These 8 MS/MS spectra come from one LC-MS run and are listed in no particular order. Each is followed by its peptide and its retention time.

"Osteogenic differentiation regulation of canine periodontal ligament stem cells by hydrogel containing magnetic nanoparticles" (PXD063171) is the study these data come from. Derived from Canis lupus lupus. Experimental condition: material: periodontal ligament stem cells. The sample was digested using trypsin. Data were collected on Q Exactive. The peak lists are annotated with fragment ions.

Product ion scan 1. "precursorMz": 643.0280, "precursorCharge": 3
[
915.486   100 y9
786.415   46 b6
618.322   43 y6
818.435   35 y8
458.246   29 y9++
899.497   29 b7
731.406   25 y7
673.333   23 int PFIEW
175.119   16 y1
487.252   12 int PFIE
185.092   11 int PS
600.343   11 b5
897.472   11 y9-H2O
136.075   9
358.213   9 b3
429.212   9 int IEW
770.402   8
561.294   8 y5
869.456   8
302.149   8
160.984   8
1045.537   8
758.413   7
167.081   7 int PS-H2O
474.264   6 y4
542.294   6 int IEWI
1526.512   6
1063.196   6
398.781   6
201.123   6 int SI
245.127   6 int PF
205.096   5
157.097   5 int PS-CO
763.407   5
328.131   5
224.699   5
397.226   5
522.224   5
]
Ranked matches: {"IPFIEWIIPSIGSGLER": 0.99}
Recorded at 66.2 min

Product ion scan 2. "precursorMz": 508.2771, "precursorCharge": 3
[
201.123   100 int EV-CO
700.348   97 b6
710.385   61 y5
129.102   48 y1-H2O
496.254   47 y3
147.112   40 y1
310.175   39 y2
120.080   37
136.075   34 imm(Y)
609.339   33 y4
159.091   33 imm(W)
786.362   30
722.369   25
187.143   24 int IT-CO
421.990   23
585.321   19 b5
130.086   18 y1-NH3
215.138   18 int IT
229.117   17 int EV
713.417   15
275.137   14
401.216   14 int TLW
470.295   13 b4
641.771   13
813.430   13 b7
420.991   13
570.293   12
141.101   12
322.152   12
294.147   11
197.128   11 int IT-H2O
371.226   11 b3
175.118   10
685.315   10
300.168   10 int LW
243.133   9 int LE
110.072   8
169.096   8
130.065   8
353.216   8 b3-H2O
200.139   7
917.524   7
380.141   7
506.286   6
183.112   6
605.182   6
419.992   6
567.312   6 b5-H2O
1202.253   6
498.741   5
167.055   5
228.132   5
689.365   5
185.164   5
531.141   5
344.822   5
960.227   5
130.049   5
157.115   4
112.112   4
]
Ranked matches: {"KLEVDDITLWYK": 0.99}
Recorded at 37.0 min

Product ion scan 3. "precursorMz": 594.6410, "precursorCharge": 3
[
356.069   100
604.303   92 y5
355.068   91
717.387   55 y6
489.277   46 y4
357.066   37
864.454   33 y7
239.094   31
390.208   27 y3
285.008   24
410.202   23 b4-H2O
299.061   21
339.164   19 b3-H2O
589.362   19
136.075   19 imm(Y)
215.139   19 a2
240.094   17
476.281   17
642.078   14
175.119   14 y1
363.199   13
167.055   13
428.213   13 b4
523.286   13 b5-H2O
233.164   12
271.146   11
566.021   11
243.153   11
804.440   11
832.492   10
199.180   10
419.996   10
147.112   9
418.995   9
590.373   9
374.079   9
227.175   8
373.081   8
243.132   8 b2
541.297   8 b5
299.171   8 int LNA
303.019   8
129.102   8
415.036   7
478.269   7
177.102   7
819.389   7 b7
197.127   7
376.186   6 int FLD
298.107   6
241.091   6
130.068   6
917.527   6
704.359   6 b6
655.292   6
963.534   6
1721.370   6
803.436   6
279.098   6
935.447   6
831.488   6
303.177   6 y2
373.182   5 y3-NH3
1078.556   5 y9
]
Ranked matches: {"ELNALYDVFLDVSQR": 0.99}
Recorded at 62.8 min

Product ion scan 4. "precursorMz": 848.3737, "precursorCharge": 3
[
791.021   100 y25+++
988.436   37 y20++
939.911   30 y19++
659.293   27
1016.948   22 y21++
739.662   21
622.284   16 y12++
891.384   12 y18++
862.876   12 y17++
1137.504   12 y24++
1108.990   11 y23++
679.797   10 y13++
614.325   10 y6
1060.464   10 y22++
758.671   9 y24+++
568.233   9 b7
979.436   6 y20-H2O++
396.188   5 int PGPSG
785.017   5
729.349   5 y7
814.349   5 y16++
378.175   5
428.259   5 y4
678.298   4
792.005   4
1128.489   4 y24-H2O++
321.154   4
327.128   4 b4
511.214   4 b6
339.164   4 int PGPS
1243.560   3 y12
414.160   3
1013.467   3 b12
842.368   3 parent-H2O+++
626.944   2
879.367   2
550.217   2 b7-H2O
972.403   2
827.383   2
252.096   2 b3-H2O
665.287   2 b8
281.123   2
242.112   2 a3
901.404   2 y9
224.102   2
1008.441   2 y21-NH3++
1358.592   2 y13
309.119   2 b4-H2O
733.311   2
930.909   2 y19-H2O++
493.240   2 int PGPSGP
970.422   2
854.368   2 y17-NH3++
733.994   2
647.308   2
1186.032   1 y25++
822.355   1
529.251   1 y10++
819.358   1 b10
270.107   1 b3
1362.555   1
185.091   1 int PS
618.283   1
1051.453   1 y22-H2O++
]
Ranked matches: {"GDPGPSGPPGPPGDDGERGDDGEVGPR": 0.99}
Recorded at 12.6 min

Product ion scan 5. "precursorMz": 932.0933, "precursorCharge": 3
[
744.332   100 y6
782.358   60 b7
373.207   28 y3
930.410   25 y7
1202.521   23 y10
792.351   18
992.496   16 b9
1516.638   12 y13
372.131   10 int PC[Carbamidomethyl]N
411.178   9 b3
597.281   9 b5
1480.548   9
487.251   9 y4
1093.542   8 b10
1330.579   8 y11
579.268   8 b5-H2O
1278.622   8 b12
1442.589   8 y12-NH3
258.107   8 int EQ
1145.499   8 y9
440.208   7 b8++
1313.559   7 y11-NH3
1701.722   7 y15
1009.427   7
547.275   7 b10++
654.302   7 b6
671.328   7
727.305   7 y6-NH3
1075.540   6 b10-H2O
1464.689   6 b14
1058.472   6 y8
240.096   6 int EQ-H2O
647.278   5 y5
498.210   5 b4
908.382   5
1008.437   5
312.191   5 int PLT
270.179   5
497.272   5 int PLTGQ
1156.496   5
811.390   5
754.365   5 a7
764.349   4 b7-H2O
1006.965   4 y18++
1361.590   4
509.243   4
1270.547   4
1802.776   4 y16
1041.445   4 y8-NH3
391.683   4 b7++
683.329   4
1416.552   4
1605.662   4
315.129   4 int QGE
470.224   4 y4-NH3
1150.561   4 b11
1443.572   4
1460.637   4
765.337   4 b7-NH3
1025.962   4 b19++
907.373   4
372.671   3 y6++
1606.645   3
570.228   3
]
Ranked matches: {"C[Carbamidomethyl]LHSVGQPLTGQGEQGSQWPC[Carbamidomethyl]NPEK": 0.99}
Recorded at 15.6 min

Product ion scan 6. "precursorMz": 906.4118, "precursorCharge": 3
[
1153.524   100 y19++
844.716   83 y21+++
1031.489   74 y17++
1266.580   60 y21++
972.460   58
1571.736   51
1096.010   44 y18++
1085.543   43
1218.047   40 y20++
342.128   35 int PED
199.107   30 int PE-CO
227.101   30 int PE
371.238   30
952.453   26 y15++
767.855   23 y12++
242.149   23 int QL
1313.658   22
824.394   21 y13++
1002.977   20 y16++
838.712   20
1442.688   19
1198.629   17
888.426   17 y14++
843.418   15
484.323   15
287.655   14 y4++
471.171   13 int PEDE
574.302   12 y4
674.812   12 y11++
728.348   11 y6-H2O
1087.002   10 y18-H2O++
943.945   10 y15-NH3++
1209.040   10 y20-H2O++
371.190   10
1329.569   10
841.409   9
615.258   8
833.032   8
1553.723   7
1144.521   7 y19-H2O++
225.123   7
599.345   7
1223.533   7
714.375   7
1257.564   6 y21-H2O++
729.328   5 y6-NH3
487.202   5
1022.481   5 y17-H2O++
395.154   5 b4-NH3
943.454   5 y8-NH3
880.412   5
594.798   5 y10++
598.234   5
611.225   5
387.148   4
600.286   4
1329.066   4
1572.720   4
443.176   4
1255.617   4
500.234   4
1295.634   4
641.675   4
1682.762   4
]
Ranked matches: {"ANPEDEGTQQLWC[Carbamidomethyl]EVTLGDENRR": 0.99}
Recorded at 31.8 min

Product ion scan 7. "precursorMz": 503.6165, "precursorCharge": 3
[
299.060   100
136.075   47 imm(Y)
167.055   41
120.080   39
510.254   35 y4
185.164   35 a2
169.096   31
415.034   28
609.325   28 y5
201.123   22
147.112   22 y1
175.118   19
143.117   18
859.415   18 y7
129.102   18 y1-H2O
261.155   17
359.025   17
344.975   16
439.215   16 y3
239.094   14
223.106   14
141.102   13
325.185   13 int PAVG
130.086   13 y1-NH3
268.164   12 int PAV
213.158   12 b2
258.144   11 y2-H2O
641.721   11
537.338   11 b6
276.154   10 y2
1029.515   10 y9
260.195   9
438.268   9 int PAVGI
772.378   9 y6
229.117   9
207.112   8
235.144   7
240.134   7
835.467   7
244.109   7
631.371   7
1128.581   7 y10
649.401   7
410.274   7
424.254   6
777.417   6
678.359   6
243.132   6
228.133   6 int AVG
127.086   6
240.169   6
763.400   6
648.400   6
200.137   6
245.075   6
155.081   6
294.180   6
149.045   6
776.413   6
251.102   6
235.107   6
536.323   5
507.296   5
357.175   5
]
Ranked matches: {"VLPAVGISYVAYEK": 0.99}
Recorded at 33.0 min

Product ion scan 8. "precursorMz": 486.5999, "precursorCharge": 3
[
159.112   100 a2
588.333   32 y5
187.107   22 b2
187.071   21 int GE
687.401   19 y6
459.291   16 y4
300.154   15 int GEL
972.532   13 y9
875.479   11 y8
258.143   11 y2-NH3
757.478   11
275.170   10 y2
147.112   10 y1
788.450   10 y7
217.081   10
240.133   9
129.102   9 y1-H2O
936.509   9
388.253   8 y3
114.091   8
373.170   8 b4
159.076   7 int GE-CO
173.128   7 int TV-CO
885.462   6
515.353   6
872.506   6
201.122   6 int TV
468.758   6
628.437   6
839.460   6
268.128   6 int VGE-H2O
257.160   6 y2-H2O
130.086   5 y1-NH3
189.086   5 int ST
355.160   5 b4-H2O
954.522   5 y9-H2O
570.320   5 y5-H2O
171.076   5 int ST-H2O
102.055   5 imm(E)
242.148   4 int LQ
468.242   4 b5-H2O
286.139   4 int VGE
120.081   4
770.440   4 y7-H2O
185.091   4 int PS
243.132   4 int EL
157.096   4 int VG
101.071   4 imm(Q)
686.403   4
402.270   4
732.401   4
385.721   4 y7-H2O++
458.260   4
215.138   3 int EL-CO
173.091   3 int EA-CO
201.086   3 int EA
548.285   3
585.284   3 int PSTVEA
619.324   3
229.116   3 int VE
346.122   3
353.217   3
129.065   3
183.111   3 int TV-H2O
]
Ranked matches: {"SVGELPSTVEALQK": 0.99}
Recorded at 20.7 min